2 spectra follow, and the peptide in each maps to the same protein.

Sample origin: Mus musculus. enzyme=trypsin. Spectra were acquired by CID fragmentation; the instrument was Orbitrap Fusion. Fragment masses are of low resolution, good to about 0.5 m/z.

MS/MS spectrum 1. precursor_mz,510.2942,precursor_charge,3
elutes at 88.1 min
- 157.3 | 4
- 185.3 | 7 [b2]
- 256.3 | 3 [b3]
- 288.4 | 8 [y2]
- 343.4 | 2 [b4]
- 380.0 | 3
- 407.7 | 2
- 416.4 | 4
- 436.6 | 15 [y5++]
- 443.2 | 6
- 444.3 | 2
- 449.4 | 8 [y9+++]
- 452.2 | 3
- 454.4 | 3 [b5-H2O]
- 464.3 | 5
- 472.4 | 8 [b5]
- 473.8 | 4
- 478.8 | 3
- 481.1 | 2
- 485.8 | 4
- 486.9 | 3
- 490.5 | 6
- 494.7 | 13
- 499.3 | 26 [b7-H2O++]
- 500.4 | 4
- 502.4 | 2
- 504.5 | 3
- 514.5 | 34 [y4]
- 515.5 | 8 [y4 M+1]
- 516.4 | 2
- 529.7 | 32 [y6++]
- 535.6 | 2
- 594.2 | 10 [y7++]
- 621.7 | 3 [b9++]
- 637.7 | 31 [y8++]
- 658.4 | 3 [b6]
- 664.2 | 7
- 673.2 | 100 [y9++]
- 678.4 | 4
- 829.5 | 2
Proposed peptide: ALASEWK[TMT6plex]PEIR - 0.99

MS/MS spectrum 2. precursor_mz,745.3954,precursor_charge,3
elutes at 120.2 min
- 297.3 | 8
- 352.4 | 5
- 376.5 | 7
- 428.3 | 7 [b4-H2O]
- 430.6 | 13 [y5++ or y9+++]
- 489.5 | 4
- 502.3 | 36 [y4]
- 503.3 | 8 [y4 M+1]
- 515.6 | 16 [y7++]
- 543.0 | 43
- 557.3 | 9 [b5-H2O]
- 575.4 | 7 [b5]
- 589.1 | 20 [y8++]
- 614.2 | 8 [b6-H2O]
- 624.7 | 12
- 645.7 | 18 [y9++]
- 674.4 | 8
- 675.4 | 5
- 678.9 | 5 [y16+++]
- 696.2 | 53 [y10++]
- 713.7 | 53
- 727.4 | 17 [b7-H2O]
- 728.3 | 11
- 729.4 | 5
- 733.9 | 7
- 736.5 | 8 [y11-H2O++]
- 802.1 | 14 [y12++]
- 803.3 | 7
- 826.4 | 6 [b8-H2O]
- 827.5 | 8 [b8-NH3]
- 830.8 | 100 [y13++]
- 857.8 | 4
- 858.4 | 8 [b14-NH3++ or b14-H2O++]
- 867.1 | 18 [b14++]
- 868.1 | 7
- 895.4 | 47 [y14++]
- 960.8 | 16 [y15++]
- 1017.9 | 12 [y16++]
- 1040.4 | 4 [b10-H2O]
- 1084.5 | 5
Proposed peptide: EANMEGIVTIM[Oxidation]GLK[TMT6plex]PETR - 0.99

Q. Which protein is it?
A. Neural cell adhesion molecule 1 (Ncam1, P13595).

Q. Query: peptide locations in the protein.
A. EANMEGIVTIMGLKPETR (555-572), ALASEWKPEIR (641-651).

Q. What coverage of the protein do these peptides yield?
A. Of the 1115 residues in the protein, the peptides cover 29, or 3%.